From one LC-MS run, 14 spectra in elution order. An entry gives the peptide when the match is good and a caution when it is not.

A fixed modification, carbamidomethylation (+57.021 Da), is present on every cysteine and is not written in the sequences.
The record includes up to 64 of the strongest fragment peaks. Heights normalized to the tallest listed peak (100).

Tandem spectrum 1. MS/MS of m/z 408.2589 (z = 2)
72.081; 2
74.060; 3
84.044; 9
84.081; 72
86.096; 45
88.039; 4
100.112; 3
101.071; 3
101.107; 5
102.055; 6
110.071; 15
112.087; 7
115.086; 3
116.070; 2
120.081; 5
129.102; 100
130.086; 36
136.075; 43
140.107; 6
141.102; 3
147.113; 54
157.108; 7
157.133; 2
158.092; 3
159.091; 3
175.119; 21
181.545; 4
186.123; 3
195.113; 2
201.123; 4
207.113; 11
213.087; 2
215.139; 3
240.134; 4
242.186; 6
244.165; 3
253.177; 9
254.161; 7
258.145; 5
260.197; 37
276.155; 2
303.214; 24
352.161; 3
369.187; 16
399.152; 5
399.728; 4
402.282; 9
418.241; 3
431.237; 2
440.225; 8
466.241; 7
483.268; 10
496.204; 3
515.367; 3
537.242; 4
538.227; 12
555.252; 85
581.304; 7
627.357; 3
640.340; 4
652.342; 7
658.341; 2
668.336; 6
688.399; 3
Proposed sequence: KDGLVKR
Probability: 40%
Not ruled out: KGDIVRK, probability 25%; something else, probability 35%
The evidence is split between these peptides.
Fragment matches (best match):
175.119  y_1
303.214  y_2
402.282  y_3
515.367  y_4
157.108  y_1-H2O
158.092  y_1-NH3
101.107  a_1
72.081  imm. V
84.081  imm. K-NH3
86.096  imm. L/I
88.039  imm. D
112.087  imm. R-NH3

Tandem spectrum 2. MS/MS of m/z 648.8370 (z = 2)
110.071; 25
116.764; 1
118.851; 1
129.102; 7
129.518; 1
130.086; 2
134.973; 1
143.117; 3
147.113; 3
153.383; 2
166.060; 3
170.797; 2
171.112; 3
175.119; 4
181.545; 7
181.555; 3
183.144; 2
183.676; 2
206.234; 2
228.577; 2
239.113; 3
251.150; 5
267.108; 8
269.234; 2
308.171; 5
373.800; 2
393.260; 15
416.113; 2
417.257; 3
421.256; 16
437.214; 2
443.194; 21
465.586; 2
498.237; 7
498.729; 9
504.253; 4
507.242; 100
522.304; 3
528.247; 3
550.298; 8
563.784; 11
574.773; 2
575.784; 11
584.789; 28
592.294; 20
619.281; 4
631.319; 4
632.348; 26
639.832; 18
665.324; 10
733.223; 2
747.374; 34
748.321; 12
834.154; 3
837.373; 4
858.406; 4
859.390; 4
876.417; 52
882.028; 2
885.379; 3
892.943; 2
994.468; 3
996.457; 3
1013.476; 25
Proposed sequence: LGIHEDSQNRK
Probability: 99%
Mods: none
Elemental formula: C53H89N19O19
Calculated mass: 1295.6582 Da
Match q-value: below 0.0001
Fragment matches:
147.113  y_1
417.257  y_3
632.348  y_5
747.374  y_6
876.417  y_7
1013.476  y_8
507.242  y_8++
563.784  y_9++
592.294  y_10++
171.112  b_2
421.256  b_4
550.298  b_5
665.324  b_6
994.468  b_9
575.784  b_10++
129.102  y_1-H2O
130.086  y_1-NH3
858.406  y_7-H2O
859.390  y_7-NH3
996.457  y_8-NH3
498.237  y_8-H2O++
498.729  y_8-NH3++
143.117  a_2
393.260  a_4
522.304  a_5
639.832  precursor-H2O++
239.113  internal HE-CO
251.150  internal IH
267.108  internal HE
308.171  internal GIH
437.214  internal GIHE
110.071  imm. H

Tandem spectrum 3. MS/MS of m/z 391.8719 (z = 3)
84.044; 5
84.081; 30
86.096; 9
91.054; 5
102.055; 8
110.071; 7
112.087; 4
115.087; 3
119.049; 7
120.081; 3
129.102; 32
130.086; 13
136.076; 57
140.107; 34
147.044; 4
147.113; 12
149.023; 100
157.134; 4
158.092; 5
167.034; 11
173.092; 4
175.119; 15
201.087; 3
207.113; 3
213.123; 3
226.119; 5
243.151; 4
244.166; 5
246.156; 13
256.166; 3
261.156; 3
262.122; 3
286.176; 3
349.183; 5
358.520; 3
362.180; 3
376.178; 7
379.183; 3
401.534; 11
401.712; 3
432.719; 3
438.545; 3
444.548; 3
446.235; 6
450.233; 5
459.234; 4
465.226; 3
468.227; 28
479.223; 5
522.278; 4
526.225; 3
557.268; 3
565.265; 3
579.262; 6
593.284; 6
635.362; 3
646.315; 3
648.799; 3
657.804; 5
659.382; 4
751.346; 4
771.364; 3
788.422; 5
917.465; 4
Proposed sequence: GGDHRVELYK
Probability: 90%
Mods: none
Elemental formula: C51H80N16O16
Calculated mass: 1172.5938 Da
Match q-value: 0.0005
Fragment matches:
147.113  y_1
262.122  b_5++
751.346  b_7
376.178  b_7++
432.719  b_8++
129.102  y_1-H2O
130.086  y_1-NH3
522.278  internal HRVE
84.044  imm. E-H2O
84.081  imm. K-NH3
86.096  imm. L/I
102.055  imm. E
110.071  imm. H
112.087  imm. R-NH3
136.076  imm. Y

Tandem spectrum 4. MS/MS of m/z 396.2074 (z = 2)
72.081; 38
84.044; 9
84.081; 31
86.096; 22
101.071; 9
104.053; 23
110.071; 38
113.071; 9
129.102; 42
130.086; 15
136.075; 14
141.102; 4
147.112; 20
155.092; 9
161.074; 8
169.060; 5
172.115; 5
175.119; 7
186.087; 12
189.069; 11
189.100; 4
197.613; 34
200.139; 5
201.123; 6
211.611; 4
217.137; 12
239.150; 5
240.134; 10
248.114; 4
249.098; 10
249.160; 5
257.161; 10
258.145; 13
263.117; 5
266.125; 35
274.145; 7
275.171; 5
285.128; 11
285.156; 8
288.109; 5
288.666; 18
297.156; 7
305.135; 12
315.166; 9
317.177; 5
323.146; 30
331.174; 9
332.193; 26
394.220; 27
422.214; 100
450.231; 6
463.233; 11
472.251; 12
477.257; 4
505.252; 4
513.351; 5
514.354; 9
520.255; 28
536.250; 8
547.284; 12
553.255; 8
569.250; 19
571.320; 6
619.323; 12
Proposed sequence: KGEAMQK
Probability: 80%
Not ruled out: something else, probability 20%
Fragment matches:
147.112  y_1
275.171  y_2
477.257  y_4
315.166  b_3
129.102  y_1-H2O
130.086  y_1-NH3
257.161  y_2-H2O
258.145  y_2-NH3
297.156  b_3-H2O
84.044  imm. E-H2O
84.081  imm. K-NH3
101.071  imm. Q
104.053  imm. M

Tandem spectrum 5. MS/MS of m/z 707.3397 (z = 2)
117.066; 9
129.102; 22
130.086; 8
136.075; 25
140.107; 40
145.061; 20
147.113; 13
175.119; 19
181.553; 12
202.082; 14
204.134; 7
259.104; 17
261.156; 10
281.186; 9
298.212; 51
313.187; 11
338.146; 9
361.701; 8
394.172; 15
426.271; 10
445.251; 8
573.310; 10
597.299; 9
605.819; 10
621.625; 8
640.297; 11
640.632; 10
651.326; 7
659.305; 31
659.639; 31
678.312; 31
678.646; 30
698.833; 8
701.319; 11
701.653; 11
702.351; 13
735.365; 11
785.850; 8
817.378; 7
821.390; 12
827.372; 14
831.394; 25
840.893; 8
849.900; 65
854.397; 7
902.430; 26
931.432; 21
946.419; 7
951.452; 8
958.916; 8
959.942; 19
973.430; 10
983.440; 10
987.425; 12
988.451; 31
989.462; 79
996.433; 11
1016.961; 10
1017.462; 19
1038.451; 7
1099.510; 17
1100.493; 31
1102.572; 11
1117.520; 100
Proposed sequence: [Gln->pyro-Glu]-QSRLEQEEQQR
Probability: 90%
Mods: cyclisation to pyroglutamate on the N-terminus
Elemental formula: C56H92N20O23
Calculated mass: 1412.6644 Da
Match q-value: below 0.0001
Fragment matches:
175.119  y_1
817.378  y_6
946.419  y_7
597.299  b_5
854.397  b_7
983.440  b_8
338.146  b_3-NH3

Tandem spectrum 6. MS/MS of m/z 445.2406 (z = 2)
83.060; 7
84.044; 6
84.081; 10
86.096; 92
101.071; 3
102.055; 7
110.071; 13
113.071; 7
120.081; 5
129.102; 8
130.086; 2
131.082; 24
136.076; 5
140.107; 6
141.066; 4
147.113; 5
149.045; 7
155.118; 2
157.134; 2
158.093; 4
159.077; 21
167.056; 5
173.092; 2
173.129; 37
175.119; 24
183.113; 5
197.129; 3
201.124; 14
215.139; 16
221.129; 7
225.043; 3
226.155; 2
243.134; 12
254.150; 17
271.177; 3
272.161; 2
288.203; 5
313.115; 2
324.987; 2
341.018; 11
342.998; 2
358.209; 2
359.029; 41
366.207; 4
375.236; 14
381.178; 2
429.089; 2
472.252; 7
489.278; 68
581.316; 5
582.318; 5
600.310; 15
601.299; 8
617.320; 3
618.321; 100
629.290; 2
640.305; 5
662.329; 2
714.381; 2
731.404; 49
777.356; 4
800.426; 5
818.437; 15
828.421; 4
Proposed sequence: ASLENSLR
Probability: 99%
Mods: none
Elemental formula: C36H64N12O14
Calculated mass: 888.4665 Da
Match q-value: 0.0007
Fragment matches:
175.119  y_1
288.203  y_2
375.236  y_3
489.278  y_4
618.321  y_5
731.404  y_6
366.207  y_6++
818.437  y_7
159.077  b_2
272.161  b_3
158.093  y_1-NH3
271.177  y_2-NH3
358.209  y_3-NH3
472.252  y_4-NH3
600.310  y_5-H2O
601.299  y_5-NH3
714.381  y_6-NH3
800.426  y_7-H2O
141.066  b_2-H2O
254.150  b_3-H2O
131.082  a_2
173.129  internal SL-CO
183.113  internal SL-H2O
201.124  internal SL
215.139  internal LE-CO
243.134  internal LE
84.044  imm. E-H2O
86.096  imm. L/I
102.055  imm. E

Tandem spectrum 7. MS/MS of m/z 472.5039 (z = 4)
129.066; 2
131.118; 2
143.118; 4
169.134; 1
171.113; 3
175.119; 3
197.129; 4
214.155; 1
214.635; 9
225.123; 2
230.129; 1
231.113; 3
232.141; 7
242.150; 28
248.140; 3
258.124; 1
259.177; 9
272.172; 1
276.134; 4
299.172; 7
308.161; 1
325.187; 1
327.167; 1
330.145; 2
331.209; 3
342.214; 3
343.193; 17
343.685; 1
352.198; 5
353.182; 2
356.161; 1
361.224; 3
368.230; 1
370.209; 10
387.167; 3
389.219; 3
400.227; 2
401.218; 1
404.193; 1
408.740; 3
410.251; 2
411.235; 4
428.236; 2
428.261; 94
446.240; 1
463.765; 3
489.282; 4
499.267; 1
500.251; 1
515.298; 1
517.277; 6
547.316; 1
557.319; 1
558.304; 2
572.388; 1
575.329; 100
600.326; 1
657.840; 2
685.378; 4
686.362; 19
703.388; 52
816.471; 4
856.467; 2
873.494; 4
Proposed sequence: SCLVRPLMNDEGLKVR
Probability: 90%
Mods: only the fixed ones
Elemental formula: C79H139N25O24S2
Calculated mass: 1885.9866 Da
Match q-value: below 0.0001
Fragment matches:
175.119  y_1
572.388  y_5
547.316  y_14+++
342.214  y_6-H2O++

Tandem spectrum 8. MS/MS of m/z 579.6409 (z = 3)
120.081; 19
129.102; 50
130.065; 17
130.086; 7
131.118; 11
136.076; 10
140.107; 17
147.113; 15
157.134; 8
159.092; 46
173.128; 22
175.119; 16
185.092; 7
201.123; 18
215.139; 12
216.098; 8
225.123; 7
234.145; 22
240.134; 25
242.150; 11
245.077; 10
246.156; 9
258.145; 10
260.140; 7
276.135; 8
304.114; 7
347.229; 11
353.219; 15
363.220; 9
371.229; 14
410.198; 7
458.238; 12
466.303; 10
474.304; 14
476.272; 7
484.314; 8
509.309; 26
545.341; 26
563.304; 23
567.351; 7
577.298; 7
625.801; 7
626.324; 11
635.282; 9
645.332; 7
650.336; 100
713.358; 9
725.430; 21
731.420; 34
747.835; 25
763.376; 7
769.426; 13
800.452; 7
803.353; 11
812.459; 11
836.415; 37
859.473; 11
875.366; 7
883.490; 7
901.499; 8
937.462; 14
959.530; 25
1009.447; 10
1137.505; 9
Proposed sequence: EKILTTNTWSSELSK
Probability: 99%
Mods: none
Elemental formula: C76H125N19O27
Calculated mass: 1735.8992 Da
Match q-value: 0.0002
Fragment matches:
147.113  y_1
234.145  y_2
347.229  y_3
476.272  y_4
563.304  y_5
650.336  y_6
836.415  y_7
937.462  y_8
258.145  b_2
371.229  b_3
484.314  b_4
800.452  b_7
901.499  b_8
129.102  y_1-H2O
130.086  y_1-NH3
410.198  y_7-NH3++
240.134  b_2-H2O
353.219  b_3-H2O
466.303  b_4-H2O
567.351  b_5-H2O
883.490  b_8-H2O
173.128  internal LS-CO
201.123  internal LS
215.139  internal LT
216.098  internal TN
304.114  internal SSE
159.092  imm. W

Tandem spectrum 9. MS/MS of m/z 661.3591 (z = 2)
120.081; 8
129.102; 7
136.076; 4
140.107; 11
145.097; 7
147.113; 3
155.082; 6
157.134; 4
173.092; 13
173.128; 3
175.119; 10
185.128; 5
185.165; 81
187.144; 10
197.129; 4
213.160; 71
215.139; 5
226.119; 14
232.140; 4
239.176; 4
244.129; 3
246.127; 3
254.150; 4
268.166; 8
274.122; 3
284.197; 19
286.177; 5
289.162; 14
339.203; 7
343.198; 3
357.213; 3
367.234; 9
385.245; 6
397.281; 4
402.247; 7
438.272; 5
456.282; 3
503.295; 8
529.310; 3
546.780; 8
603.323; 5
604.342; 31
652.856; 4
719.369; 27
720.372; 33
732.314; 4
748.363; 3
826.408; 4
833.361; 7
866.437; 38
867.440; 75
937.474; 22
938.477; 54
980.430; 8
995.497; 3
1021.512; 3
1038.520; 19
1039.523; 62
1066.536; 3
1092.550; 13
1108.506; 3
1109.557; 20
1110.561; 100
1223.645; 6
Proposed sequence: VLATAFDTTLGGR
Probability: 99%
Mods: none
Elemental formula: C58H96N16O19
Calculated mass: 1320.7038 Da
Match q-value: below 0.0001
Fragment matches:
175.119  y_1
232.140  y_2
289.162  y_3
402.247  y_4
503.295  y_5
604.342  y_6
719.369  y_7
866.437  y_8
937.474  y_9
1038.520  y_10
1109.557  y_11
213.160  b_2
284.197  b_3
385.245  b_4
456.282  b_5
367.234  b_4-H2O
438.272  b_5-H2O
185.165  a_2
145.097  internal AT-CO
155.082  internal AT-H2O
157.134  internal LA-CO
173.092  internal AT
185.128  internal LA
187.144  internal TL-CO
197.129  internal TL-H2O
215.139  internal TL
226.119  internal ATA-H2O
244.129  internal ATA
268.166  internal LAT-H2O
286.177  internal LAT
357.213  internal LATA
120.081  imm. F

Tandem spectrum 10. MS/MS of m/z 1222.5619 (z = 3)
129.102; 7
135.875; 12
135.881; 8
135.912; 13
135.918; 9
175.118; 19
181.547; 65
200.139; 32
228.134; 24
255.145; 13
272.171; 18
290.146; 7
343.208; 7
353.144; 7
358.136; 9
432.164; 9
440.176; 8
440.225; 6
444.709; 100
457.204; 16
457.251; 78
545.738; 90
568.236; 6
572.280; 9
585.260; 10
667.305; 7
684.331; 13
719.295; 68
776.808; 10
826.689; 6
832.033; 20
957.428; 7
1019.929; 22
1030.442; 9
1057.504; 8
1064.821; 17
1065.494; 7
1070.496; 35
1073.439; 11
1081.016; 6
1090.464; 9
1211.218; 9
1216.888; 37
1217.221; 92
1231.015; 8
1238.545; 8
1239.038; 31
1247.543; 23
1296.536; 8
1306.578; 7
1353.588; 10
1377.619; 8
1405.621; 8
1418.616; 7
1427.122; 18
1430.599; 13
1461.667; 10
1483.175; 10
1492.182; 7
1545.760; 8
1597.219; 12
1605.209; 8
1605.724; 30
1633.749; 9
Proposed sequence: NLNDQVLFIDQGNRPLFEDMTDSDCRDNAPR
Probability: 99%
Mods: only the fixed ones
Elemental formula: C152H237N47O55S2
Calculated mass: 3664.6635 Da
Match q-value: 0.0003
Fragment matches:
175.118  y_1
272.171  y_2
343.208  y_3
457.251  y_4
572.280  y_5
444.709  y_7++
1090.464  y_9
545.738  y_9++
719.295  y_12++
776.808  y_13++
1019.929  y_17++
1247.543  y_21++
228.134  b_2
457.204  b_4
585.260  b_5
684.331  b_6
1605.209  b_27++
255.145  y_2-NH3
440.225  y_4-NH3
1073.439  y_9-NH3
1238.545  y_21-H2O++
1239.038  y_21-NH3++
1296.536  y_22-NH3++
1483.175  y_25-NH3++
440.176  b_4-NH3
568.236  b_5-NH3
667.305  b_6-NH3
200.139  a_2
1216.888  precursor-NH3+++
358.136  internal NDQ
432.164  internal DCR
1217.221  precursor-NH3+++ isotope
1605.724  b_27++ isotope

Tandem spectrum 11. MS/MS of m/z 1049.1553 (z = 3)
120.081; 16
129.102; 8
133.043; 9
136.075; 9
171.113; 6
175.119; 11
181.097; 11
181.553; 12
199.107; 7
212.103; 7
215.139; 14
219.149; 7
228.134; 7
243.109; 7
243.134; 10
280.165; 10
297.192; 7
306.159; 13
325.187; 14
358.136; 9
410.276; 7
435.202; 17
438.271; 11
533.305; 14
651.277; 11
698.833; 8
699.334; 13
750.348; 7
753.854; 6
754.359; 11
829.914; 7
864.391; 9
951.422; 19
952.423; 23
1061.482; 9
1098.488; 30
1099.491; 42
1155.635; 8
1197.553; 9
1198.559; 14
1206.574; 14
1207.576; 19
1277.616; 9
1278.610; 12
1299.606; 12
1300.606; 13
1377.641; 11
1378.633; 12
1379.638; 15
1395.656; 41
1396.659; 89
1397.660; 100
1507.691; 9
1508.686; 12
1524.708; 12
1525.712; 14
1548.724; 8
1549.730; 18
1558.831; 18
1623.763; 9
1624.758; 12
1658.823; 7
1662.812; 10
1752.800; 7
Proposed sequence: LECGGGPWGNKGYFVQPTVFSNVTDEMR
Probability: 90%
Mods: only the fixed ones
Elemental formula: C139H205N37O43S2
Calculated mass: 3144.4433 Da
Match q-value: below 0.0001
Fragment matches:
175.119  y_1
306.159  y_2
435.202  y_3
651.277  y_5
750.348  y_6
864.391  y_7
951.422  y_8
1098.488  y_9
1197.553  y_10
1395.656  y_12
243.134  b_2
1198.559  b_22++
1377.641  y_12-H2O
1378.633  y_12-NH3
753.854  y_13-NH3++
1277.616  y_22-H2O++
1507.691  y_27-H2O++
215.139  a_2
212.103  internal GGP
325.187  internal VQP
120.081  imm. F
133.043  imm. C(cam)
136.075  imm. Y
754.359  y_13-NH3++ isotope
1379.638  y_12-NH3 isotope

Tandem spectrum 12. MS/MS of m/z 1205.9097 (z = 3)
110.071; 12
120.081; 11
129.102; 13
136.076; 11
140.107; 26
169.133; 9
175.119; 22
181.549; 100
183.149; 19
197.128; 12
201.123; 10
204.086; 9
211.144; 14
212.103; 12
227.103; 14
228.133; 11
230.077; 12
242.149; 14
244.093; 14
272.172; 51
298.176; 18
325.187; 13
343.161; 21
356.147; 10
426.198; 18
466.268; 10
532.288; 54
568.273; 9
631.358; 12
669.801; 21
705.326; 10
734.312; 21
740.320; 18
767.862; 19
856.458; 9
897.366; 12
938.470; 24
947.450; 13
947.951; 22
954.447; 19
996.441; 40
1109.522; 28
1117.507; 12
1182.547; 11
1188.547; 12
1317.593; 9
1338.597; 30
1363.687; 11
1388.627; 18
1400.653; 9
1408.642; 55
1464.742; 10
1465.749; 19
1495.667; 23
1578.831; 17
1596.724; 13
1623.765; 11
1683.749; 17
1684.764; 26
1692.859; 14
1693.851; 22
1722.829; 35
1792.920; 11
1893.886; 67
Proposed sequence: EGREFDYVINDLTAVPISTSPEEDSTWEFLR
Probability: 90%
Mods: none
Elemental formula: C161H239N39O56
Calculated mass: 3614.7053 Da
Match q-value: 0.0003
Fragment matches:
175.119  y_1
938.470  y_7
1182.547  y_9
1408.642  y_11
1495.667  y_12
1596.724  y_13
1683.749  y_14
1893.886  y_16
947.450  y_16++
734.312  b_6
897.366  b_7
996.441  b_8
1109.522  b_9
1338.597  b_11
669.801  b_11++
1623.765  b_14
1722.829  b_15
767.862  b_13-H2O++
298.176  internal PIS
343.161  internal IND
356.147  internal PEE
120.081  imm. F
136.076  imm. Y
947.951  y_16++ isotope
1684.764  y_14 isotope

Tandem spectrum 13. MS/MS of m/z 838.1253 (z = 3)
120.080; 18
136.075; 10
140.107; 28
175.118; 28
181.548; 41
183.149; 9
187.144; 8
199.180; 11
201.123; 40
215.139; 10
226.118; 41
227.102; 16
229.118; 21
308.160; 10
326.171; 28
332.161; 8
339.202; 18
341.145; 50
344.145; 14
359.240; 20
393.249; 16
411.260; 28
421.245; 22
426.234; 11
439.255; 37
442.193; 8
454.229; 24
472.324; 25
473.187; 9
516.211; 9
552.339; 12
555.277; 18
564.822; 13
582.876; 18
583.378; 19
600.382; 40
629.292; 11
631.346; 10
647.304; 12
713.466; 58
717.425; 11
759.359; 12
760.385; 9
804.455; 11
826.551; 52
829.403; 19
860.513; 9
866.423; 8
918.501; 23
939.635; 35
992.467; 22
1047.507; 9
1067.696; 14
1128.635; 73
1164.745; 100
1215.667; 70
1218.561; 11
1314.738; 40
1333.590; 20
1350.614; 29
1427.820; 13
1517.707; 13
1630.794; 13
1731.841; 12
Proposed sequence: [Gln->pyro-Glu]-QITIIDSPSFIVSPLNSSSALALR
Probability: 99%
Mods: cyclisation to pyroglutamate on the N-terminus
Elemental formula: C113H186N28O36
Calculated mass: 2511.3585 Da
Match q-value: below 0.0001
Fragment matches:
175.118  y_1
359.240  y_3
472.324  y_4
717.425  y_7
804.455  y_8
918.501  y_9
1128.635  y_11
564.822  y_11++
1215.667  y_12
1314.738  y_13
1427.820  y_14
326.171  b_3
439.255  b_4
552.339  b_5
308.160  b_3-H2O
421.245  b_4-H2O
411.260  a_4
332.161  internal PSF
631.346  internal PSFIVS
120.080  imm. F

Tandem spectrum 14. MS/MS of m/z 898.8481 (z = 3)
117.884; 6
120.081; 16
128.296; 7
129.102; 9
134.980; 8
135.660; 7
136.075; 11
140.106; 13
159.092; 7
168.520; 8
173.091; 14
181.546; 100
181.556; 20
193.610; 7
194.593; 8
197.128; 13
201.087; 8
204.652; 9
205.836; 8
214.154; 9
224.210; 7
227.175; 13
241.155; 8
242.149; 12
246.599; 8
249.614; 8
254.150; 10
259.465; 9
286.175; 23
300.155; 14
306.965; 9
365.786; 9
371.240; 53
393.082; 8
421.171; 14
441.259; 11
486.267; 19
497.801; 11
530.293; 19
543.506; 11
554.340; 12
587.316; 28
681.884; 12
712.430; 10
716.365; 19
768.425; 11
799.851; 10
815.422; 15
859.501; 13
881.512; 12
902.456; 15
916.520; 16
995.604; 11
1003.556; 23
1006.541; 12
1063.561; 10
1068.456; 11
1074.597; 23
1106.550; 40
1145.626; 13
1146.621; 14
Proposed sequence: QLLSPGTALILLEAQAASGFLLDPVR picked at isotope +1
Probability: 90%
Mods: none
Elemental formula: C123H205N31O36
Calculated mass: 2692.5164 Da
Fragment matches:
371.240  y_3
486.267  y_4
712.430  y_6
859.501  y_7
916.520  y_8
1003.556  y_9
1074.597  y_10
1145.626  y_11
242.149  b_2
768.425  b_8
881.512  b_9
214.154  a_2
286.175  internal TAL
120.081  imm. F
1146.621  y_11 isotope
Apparently also in the isolation window: SADFVVEAIGDDVGTLGFSVEGPSQAK (3+), giving b_4 421.171, y_5 530.293, y_6 587.316, y_8 815.422, y_9 902.456, y_11 1106.550

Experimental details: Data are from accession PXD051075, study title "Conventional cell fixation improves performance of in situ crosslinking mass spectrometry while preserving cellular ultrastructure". Species in the dataset: Escherichia coli and Homo sapiens. Live, formaldehyde-fixed or fixed+permeabilized A549 cells labeled with 1 mM NHS ester for 30 min, Tris-quenched, formaldehyde reversed by boiling, SP3 cleanup, trypsin digest, C18 ZipTip; nanoLC C18 50 cm, Orbitrap Eclipse DDA stepped HCD. Conditions of this sample: strain: A549; material: cells; treatment: no fixation; dose: 1 mM labeling reagent; time: 30 min labeling; medium: Ham's F-12K with 10% FBS. The sample was digested using trypsin. The instrument in this experiment was Orbitrap Eclipse; ions were fragmented by HCD.